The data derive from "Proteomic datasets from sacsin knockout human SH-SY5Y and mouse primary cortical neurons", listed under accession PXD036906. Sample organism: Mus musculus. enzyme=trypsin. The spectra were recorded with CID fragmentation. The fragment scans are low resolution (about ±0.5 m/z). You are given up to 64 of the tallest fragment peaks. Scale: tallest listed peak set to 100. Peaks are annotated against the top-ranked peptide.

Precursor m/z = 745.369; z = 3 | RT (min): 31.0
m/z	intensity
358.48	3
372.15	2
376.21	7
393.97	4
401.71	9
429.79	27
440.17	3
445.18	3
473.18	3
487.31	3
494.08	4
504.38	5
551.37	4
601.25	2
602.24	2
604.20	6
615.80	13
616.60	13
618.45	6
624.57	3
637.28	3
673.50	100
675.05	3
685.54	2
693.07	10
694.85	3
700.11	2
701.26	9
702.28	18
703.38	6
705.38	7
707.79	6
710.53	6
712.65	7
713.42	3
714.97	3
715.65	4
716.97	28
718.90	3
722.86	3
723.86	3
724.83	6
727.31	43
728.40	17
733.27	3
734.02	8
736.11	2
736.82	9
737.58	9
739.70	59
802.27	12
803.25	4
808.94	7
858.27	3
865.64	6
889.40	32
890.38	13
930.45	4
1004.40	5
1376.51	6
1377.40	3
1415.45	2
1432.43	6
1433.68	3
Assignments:
ion	m/z
y1 +K[+229.1629]	376.21
y2 +Q	504.38
y3 +N	618.45
y4 +S	705.38
y5 +P	802.27
y5^2	401.71
y6 +S	889.40
y7 +D	1004.40
y10 +ENE	1376.51
b5	858.27
b5^2	429.79
b7^2 +EN	551.37
b8^2 +E	615.80
b9^2 +D	673.50
b10 +S	1432.43
b10^2	716.97
b12^2 +PS	808.94
y2-NH3	487.31
y3-NH3	601.25
precursor-H2O^3	739.70
y5 isotope	803.25
y6 isotope	890.38
y10 isotope	1377.40
Sequences that fit:
1. [+229.1629]-RVEEDENEDSPSNQK[+229.1629] [99%]
PTMs: a TMT 6/10/11-plex tag on the N-terminus and a TMT 6/10/11-plex tag on K15
Cleavages seen: 9 of 14
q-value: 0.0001
Source protein: Gamma-aminobutyric acid receptor subunit gamma-3 (Gabrg3, P27681)
Location: 21-35
Taxon: Mus musculus